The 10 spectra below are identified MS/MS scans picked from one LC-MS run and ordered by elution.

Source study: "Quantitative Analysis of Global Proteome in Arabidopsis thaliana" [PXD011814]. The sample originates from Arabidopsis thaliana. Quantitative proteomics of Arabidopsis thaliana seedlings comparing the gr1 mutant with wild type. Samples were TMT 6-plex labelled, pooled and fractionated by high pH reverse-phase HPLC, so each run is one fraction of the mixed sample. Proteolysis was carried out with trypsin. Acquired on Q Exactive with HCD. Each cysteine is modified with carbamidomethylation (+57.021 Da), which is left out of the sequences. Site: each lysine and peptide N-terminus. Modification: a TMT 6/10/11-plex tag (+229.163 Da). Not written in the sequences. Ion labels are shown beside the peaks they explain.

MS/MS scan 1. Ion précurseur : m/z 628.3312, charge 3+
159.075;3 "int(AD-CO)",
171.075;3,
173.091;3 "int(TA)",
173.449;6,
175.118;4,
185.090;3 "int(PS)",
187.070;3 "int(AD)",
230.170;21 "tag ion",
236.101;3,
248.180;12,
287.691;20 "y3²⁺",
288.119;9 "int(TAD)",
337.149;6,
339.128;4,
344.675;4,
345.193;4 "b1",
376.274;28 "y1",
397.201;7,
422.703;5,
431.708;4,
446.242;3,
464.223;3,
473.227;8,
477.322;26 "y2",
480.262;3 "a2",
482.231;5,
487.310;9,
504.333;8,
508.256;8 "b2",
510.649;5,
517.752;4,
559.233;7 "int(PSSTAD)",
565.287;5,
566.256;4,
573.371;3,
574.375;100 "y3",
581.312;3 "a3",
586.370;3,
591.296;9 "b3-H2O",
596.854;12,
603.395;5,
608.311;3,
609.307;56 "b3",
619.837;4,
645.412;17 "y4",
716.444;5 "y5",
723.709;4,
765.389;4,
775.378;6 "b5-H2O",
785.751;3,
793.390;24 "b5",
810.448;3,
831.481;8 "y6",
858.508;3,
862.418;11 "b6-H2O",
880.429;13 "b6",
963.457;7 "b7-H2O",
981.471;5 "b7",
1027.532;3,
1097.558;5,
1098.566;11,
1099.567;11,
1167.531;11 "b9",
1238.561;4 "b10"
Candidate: DYTPSSTADAAPTK
Posterior probability: 0.99
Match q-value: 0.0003

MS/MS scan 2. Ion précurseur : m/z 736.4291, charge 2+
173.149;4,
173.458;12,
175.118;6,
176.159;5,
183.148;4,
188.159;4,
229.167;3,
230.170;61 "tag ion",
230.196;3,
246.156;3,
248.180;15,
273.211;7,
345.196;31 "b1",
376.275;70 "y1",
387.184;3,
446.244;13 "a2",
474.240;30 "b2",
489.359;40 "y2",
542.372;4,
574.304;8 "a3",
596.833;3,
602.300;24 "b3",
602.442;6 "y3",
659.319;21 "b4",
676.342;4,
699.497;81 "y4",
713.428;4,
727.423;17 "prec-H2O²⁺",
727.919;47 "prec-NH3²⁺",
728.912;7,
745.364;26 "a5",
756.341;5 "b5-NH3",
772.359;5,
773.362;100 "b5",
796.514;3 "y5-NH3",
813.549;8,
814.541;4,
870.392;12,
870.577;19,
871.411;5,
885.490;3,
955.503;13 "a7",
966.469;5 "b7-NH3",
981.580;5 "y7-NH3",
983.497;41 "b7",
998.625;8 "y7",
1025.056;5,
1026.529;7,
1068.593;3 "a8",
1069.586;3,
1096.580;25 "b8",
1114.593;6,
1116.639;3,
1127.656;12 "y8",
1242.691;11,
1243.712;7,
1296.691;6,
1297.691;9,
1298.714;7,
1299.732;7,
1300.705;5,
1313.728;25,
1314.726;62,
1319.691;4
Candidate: DEQGNPIIK
Posterior probability: 0.99
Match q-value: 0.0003

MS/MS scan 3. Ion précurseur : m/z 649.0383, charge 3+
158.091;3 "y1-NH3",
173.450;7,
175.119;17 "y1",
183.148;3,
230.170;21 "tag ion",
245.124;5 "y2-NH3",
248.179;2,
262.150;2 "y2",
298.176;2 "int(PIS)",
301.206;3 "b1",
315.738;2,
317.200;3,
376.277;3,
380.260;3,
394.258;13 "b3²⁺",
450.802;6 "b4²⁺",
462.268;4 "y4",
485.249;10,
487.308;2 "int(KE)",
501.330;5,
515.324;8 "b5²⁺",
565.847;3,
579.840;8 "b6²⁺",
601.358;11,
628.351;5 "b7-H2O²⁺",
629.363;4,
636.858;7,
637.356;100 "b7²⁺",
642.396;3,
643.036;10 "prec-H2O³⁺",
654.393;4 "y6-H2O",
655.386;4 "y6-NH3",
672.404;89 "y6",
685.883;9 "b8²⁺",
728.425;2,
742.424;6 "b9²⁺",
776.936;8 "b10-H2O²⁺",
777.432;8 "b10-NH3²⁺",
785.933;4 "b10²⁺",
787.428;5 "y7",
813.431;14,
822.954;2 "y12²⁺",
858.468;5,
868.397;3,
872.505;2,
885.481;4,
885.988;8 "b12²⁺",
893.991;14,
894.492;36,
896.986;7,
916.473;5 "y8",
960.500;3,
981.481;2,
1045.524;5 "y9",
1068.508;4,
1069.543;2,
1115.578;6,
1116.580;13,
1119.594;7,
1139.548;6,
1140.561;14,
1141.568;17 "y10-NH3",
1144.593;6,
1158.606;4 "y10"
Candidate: AKELEEDPISLSR
Posterior probability: 0.99
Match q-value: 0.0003

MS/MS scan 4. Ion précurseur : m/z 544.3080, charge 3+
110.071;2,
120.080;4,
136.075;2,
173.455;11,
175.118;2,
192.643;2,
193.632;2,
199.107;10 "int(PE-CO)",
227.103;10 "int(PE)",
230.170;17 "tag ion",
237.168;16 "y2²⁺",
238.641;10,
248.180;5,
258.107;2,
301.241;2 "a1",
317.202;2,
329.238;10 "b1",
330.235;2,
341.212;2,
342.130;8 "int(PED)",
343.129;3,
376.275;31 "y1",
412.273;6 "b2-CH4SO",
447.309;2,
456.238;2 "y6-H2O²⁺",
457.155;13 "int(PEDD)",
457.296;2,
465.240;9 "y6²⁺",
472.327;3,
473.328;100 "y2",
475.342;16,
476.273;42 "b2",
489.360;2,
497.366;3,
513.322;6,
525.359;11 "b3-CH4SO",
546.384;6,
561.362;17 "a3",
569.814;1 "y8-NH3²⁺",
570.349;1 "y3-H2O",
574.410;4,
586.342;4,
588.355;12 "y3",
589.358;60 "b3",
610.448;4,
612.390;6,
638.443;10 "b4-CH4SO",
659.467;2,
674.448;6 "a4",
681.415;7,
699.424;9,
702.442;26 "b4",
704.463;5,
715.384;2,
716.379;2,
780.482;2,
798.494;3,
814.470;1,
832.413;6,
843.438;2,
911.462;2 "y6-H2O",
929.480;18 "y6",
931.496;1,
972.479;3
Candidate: VM(ox)LLPEDDPK
Posterior probability: 0.99
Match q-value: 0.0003
Likely interfering peptide: SPVVSVQEVVK/3 at m/z 543.67, with y2 475.34, b3 513.32, y3 574.41, b4 612.39, b5 699.42, b6 798.49

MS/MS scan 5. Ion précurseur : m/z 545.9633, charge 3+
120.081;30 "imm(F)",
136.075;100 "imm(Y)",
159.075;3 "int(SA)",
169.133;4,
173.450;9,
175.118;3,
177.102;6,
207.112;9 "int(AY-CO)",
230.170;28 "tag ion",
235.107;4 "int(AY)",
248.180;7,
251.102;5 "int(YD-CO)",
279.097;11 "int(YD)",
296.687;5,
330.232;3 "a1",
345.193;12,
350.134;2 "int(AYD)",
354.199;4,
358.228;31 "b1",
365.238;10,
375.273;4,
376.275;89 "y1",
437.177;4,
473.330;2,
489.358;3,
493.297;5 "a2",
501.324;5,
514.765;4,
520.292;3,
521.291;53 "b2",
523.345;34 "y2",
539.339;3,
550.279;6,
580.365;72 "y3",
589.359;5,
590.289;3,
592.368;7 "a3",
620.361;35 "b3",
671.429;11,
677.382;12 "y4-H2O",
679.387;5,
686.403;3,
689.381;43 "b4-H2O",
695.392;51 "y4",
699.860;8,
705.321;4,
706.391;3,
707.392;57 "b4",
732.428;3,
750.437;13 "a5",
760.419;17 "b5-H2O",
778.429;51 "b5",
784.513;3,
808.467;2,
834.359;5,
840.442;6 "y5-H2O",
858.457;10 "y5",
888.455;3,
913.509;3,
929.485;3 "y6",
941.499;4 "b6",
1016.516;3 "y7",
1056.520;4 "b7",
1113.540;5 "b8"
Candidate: QYVSAYDGFK
Posterior probability: 0.99
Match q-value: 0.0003

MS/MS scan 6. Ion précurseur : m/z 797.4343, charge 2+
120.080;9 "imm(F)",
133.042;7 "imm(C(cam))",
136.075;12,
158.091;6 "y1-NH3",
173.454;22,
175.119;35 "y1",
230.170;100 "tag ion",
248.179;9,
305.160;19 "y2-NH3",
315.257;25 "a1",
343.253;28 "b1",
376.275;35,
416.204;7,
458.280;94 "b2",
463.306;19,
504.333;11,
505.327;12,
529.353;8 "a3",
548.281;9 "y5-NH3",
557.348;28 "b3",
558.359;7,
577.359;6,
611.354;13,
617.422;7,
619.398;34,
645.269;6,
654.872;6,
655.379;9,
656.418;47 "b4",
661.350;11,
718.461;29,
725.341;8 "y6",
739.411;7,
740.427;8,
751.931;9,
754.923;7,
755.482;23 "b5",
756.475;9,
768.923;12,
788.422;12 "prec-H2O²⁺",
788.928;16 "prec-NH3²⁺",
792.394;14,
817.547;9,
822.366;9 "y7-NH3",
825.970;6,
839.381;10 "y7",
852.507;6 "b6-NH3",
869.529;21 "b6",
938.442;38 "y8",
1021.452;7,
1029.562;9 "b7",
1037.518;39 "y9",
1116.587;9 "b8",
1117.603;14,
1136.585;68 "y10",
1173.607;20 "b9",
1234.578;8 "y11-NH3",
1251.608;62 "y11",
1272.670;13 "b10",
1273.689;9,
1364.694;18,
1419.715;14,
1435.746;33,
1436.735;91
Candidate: IDVVVNCSGVFR
Posterior probability: 0.99
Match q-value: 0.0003

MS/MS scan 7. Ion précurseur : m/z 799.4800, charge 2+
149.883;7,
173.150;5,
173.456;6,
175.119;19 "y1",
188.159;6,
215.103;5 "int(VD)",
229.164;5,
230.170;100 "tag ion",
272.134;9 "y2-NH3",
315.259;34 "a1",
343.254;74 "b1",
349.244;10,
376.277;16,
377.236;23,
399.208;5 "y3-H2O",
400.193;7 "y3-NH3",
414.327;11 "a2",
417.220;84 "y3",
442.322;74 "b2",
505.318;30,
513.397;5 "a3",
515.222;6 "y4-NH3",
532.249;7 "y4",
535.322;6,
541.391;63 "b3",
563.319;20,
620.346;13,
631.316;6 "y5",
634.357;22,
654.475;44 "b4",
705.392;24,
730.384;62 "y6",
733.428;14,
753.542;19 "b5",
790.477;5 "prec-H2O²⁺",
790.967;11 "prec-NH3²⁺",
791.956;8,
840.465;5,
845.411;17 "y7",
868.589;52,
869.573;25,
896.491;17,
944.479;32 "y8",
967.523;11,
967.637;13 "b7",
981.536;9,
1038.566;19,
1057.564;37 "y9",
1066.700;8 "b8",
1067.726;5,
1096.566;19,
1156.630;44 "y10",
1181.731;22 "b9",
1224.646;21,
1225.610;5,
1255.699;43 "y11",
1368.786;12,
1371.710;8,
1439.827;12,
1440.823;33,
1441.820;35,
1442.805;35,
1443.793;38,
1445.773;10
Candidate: LVVIVDVVDQNR
Posterior probability: 0.99
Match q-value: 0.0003

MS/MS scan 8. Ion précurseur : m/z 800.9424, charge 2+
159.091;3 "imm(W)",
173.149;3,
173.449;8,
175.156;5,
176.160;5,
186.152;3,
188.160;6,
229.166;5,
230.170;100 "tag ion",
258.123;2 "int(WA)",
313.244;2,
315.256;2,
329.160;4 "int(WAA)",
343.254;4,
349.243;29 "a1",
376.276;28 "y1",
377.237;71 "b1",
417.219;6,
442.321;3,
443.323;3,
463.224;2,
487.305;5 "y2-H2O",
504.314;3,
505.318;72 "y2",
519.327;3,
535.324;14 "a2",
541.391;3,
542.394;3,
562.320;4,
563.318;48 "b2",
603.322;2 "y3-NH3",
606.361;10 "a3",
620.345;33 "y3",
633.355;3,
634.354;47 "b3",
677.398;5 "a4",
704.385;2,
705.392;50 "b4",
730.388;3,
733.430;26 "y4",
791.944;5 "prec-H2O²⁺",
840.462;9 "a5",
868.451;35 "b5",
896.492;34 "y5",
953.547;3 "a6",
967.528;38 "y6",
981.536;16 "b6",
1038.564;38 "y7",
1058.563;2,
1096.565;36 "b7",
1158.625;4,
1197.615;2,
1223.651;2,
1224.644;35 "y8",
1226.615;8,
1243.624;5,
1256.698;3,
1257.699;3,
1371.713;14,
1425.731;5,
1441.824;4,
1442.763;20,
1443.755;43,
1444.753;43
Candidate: FWAAYIDEK
Posterior probability: 0.99
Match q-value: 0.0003

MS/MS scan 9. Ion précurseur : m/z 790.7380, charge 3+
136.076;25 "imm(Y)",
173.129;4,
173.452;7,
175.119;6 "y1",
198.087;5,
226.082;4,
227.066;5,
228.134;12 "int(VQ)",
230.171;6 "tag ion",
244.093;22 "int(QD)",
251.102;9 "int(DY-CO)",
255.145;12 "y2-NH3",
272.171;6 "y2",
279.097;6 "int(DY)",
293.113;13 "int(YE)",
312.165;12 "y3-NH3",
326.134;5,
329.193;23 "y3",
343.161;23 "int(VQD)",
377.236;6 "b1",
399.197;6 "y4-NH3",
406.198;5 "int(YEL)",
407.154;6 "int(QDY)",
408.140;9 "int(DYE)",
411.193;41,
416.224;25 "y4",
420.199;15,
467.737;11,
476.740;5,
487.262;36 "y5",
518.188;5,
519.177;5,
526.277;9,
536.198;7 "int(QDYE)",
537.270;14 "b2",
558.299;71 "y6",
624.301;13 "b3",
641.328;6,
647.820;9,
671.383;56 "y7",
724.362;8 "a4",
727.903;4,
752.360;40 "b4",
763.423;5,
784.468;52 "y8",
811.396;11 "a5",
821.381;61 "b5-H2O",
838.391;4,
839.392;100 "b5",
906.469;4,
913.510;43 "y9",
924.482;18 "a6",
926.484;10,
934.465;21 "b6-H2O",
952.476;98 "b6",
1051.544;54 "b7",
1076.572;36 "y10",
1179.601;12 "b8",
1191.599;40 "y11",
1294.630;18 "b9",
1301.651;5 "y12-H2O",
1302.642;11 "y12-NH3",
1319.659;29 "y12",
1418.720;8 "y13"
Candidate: FCSQSIVQDYELLAASGPR
Posterior probability: 0.99
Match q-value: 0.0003

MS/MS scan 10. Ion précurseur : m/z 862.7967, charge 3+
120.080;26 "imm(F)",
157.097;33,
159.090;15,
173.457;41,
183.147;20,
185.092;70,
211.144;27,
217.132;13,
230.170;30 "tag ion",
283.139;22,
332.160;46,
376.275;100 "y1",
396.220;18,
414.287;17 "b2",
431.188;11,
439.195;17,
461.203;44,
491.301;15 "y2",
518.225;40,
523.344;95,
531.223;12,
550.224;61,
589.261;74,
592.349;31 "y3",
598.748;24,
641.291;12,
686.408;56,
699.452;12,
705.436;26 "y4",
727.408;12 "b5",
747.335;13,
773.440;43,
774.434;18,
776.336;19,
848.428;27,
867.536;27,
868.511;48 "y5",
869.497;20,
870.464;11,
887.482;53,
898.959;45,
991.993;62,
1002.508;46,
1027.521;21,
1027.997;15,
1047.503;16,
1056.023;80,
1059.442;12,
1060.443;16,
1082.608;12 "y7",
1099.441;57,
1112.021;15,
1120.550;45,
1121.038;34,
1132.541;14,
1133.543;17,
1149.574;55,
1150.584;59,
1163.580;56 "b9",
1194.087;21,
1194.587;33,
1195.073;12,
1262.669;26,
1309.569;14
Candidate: ALPSESSFDPLMTLYLTDK
Posterior probability: 0.99
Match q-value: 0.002
Protein: Dihydroorotase, mitochondrial (PYR4, O04904)